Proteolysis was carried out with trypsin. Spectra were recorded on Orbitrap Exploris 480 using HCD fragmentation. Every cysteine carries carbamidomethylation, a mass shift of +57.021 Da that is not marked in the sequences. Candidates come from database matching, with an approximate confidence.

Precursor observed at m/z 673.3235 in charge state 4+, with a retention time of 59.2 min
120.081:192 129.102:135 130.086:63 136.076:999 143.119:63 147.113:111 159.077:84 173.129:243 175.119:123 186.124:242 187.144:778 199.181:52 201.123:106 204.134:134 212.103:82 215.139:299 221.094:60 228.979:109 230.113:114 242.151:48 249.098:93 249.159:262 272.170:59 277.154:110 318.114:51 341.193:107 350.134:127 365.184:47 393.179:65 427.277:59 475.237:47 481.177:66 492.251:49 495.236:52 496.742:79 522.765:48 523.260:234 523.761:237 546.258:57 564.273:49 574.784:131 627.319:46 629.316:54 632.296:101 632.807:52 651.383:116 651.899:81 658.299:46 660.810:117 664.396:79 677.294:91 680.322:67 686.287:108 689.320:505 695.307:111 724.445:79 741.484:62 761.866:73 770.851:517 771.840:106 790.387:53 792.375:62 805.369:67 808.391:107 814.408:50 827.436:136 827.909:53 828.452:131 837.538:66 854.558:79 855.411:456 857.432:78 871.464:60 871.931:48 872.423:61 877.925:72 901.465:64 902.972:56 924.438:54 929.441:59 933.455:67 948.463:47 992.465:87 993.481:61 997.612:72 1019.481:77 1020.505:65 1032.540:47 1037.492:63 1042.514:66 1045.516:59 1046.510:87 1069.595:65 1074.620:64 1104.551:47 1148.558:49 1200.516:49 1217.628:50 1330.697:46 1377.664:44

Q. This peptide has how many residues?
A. The peptide has 25 residues.

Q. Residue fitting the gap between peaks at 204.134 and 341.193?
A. Observed 137.059, residue mass 137.059, matched to histidine (H).

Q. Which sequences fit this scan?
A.
1) TLYGEMIQTLYGGDGVHPMQSAHGK (secure, 99%)

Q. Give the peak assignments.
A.
  136.076 Y immonium
  187.144 a2
  770.851 y15^2
  689.320 y14^2
  855.411 y8
  215.139 b2
  249.159 LY-28 internal
  186.124 y2-18
  129.102 y1-18
  204.134 y2
  574.784 y11^2
  350.134 YGE internal
  660.810 y13^2
  230.113 QT internal
  147.113 y1
  695.307 b6
  277.154 LY internal
  341.193 y3
  808.391 b7
  632.296 y12^2
  677.294 b6-18
  992.465 y9
  159.077 SA internal
  212.103 QT-18 internal
  496.742 y9^2
  1019.481 b9-18
  877.925 y17^2
  680.322 y14-18^2
  481.177 YGEM internal
  1037.492 b9
  130.086 y1-17
  546.258 b5-18
  790.387 b7-18
  318.114 GEM internal
  1148.558 y11
  242.151 IQ internal
  627.319 y6

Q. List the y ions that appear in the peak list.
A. y1, y2, y3, y6, y8, y9, y11, y12, y13, y14, y15 and y17.

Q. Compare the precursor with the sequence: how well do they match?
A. The computed m/z is 673.3230; the error is therefore +0.8 ppm.